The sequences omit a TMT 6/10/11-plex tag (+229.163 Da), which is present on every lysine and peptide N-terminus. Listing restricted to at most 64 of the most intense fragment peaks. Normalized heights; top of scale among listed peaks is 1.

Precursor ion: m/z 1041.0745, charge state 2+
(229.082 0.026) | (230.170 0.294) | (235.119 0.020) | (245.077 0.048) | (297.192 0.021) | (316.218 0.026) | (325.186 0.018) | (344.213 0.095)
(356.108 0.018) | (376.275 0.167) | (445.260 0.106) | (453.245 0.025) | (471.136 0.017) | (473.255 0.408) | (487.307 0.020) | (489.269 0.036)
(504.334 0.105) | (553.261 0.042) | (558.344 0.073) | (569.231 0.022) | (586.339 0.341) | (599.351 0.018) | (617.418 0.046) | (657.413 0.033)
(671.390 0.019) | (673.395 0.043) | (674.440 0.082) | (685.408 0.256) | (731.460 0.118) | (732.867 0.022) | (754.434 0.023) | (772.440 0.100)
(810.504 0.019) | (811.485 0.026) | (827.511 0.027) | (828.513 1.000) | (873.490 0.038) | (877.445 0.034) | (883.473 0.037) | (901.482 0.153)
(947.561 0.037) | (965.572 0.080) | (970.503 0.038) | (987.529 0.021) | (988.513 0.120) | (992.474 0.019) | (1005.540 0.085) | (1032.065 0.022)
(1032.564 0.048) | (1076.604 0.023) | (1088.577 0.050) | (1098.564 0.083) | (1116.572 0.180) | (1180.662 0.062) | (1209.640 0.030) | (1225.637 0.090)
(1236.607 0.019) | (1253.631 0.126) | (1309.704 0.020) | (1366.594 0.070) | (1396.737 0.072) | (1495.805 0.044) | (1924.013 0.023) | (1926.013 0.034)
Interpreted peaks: y1 +K at 376.275; y2 +Q at 504.334; y3 +L at 617.418; y4 +G at 674.440; y5 +G at 731.460; y6 +P at 828.513; y7 +H at 965.572; y9 +SQ at 1180.662; y10 +E at 1309.704; y11 +S at 1396.737; y12 +V at 1495.805; b1 +N at 344.213; b2 +E at 473.255; b3 +I at 586.339; b4 +V at 685.408; b5 +S at 772.440; b6 +E at 901.482; b7 +S at 988.513; b8 +Q at 1116.572; b9 +H at 1253.631; b12^2 +PGG at 732.867; y2-NH3 at 487.307; y4-NH3 at 657.413; y6-NH3 at 811.485; y8-NH3 at 1076.604; b5-H2O at 754.434; b6-H2O at 883.473; b7-H2O at 970.503; b8-H2O at 1098.564; b9-NH3 at 1236.607; a1 at 316.218; a2 at 445.260; a3 at 558.344; a6 at 873.490; a8 at 1088.577; a9 at 1225.637; precursor-H2O^2 at 1032.065; precursor-NH3^2 at 1032.564; int(HP) at 235.119; int(PGGL) at 325.186; int(PGGLQ) at 453.245; cleaved tag at 230.170
Matches:
1. NEIVSESQHPGGLQK, 0.99
Mods: only the fixed ones | Chemical formula: C84[13C]8H151N23[15N]2O29 | Monoisotopic mass: 2080.1319 Da | Intensity explained: 87% | Bond coverage: 14 of 14 | Organism: Drosophila melanogaster | Measured neutral mass: 2080.134 Da

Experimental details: Sample species: Drosophila melanogaster. The sample: run type: fraction series; strain: w1118; material: thorax (skeletal muscle), male; mixed conditions: age 1 week and 8 weeks; fraction: 9. The peptides come from proteins digested with trypsin. Mass spectrometer Orbitrap Fusion, fragmentation HCD.